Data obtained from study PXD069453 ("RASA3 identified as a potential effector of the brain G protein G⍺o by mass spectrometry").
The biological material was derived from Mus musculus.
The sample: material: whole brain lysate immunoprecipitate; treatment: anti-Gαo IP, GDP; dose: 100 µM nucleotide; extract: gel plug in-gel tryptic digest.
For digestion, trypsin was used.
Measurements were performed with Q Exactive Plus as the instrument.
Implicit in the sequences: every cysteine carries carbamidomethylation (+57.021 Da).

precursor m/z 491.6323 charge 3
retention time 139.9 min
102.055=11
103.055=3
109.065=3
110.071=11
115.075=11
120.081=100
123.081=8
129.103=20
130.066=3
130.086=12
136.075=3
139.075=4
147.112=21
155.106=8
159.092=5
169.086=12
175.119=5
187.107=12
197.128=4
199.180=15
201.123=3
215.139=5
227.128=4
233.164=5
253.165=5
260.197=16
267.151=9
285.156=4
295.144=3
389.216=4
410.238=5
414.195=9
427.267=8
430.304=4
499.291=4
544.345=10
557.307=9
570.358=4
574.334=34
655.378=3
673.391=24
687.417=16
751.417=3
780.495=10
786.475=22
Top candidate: KGIQFLIENGLLK
Match confidence: 0.99
Formula: C69H117N17O18
Calculated mass: 1471.8762 Da
Precursor error: -0.8 ppm
Explained intensity: 65%
Backbone bonds with an ion: 8 of 12
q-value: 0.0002
Order not shown by the fragments: K1-Q4, G10-L11
Annotated peaks: immonium F (120.081), b(5) (574.334), y(6) (673.391), y(7) (786.475), y(1) (147.112), y(1)-H2O (129.103), y(2) (260.197), b(6) (687.417), y(1)-NH3 (130.086), immonium E (102.055), y(5) (544.345), b(5)-NH3 (557.307), b(4) (427.267), b(4)-NH3 (410.238), int NGL (285.156), y(4) (430.304), int IQF (389.216), y(6)-H2O (655.378)